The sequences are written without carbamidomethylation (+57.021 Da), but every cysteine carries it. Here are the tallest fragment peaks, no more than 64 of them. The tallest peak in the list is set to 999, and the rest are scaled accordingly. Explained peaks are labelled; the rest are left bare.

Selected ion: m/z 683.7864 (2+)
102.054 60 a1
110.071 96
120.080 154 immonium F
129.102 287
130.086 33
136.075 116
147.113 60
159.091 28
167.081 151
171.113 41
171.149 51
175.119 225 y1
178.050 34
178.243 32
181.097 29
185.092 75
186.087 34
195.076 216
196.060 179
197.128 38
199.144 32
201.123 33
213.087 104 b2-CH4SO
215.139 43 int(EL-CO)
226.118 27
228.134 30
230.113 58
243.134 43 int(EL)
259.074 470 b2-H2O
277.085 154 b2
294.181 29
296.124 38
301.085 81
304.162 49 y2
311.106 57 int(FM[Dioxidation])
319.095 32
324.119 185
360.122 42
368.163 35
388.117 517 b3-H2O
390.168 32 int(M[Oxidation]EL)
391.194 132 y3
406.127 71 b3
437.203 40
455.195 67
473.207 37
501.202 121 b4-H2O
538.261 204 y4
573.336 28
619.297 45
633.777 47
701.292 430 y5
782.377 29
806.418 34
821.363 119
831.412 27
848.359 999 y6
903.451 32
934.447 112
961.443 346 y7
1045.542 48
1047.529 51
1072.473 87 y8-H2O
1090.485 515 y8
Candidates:
- EM[Oxidation]ELFM[Dioxidation]FSER (confidence 0.90)
Modifications: oxidation on M2 and dioxidation on M6
Calculated mass: 1365.5581 Da
Matched intensity: 63%
Cleavages seen: 8 of 9
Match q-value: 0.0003
Protein: Threonine--tRNA ligase (thrS, A0A0S3UHV0)
Order not shown by the fragments: E1-M2

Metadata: Organism(s): Prevotella intermedia ATCC 25611 = DSM 20706. The sample: strain: ATCC 25611; medium: brain-heart infusion and tryptic soy broth with hemin, vitamin K and cysteine; time: 24 h growth. Peptides were produced with trypsin as the protease. Tandem mass spectra were obtained on Orbitrap Fusion Lumos.